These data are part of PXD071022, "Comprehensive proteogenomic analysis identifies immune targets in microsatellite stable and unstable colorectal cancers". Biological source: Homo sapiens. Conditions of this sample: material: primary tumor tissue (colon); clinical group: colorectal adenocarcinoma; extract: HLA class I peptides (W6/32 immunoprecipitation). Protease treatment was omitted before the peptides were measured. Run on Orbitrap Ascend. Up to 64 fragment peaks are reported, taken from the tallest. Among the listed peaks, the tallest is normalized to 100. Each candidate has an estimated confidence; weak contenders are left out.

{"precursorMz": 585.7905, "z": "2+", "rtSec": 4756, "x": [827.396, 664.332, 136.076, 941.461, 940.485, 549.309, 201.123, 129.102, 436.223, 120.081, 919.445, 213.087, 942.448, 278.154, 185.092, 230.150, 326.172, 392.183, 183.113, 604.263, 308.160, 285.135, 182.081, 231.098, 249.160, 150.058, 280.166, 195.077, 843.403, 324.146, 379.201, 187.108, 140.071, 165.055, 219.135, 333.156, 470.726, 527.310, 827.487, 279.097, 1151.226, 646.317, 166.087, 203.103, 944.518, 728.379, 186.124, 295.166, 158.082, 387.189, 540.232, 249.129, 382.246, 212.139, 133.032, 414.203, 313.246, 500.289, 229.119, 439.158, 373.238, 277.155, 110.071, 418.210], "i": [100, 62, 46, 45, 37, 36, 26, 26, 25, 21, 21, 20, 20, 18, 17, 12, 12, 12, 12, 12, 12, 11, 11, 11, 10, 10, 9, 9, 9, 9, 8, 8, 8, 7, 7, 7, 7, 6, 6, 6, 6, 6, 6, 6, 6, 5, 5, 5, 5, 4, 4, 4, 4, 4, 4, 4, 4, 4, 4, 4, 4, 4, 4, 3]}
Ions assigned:
150.058: y1
278.154: y2
379.201: y3
436.223: y4
549.309: y5
664.332: y6
827.396: y7
414.203: y7^2
940.485: y8
231.098: b2
418.210: y4-H2O
213.087: b2-H2O
326.172: b3-H2O
604.263: b5-H2O
203.103: a2
201.123: int(DL-CO)
212.139: int(TK-H2O)
229.119: int(DL)
230.150: int(TK)
249.160: int(IY-CO)
277.155: int(IY)
279.097: int(YD)
387.189: int(DLGT)
392.183: int(IYD)
136.076: Y immonium
Peptide call: ETIYDLGTKM
Conf.: 0.99
Modifications: none; Molecular formula: C51H83N11O18S; Precursor mass error: +2.2 ppm; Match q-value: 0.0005; From protein: RuvB-like 2 (RUVBL2, Q9Y230); Position in protein: 169-178; Neutral mass: 1169.566 Da; Residues the ladder does not order: E1-T2